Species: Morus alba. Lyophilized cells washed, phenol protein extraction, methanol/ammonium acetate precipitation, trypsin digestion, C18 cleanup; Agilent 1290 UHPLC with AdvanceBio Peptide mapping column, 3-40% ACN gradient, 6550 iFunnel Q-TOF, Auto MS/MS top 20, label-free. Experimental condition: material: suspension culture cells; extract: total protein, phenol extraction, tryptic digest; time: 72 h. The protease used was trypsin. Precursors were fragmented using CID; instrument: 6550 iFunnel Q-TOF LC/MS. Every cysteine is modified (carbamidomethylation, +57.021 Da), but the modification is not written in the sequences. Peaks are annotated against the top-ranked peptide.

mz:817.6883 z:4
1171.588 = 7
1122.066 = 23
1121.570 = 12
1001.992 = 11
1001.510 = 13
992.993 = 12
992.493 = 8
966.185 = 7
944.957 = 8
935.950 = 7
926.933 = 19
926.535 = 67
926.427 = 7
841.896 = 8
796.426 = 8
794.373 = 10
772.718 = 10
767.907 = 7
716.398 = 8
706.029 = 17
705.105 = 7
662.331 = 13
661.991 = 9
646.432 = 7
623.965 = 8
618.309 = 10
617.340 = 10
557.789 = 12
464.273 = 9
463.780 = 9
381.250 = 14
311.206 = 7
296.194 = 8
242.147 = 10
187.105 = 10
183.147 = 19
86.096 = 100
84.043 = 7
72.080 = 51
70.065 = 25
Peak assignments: none made
Candidates, best first: unknown
Observed mass: 3266.724 Da